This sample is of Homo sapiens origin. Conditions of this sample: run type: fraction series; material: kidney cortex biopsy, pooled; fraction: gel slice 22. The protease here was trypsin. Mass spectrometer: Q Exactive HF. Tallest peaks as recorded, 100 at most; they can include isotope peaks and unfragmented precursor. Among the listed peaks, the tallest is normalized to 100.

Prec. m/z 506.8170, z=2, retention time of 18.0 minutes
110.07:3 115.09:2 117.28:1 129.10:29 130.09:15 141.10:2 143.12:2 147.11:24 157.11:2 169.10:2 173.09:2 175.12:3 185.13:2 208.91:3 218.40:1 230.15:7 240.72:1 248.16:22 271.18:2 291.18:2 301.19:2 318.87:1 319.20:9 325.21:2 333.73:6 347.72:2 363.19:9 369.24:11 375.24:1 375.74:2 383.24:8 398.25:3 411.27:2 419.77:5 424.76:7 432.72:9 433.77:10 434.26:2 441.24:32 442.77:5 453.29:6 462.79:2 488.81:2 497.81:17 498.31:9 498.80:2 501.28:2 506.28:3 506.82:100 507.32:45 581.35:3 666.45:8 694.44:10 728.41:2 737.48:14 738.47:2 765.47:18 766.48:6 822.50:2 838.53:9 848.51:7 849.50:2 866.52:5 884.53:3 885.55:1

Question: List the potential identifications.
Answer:
1) APRKQLATK, 99%

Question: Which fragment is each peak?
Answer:
  129.10 y1-18
  130.09 y1-17
  141.10 a2
  147.11 y1
  169.10 b2
  173.09 internal-AT
  185.13 internal-LA
  230.15 y2-18
  248.16 y2
  291.18 b5^2+
  301.19 y3-18
  319.20 y3
  347.72 b6^2+
  383.24 b7^2+
  424.76 b8-18^2+
  433.77 b8^2+
  453.29 b4
  462.79 y8-17^2+
  497.81 precursor-18^2+
  498.31 precursor-17^2+
  506.82 precursor^2+
  507.32 precursor^2+ isotope
  581.35 b5
  666.45 a6
  694.44 b6
  737.48 a7
  765.47 b7
  766.48 b7 isotope
  838.53 a8
  848.51 b8-18
  866.52 b8

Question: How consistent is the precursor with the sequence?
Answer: The theoretical m/z is 506.8167, which gives an error of +0.5 ppm.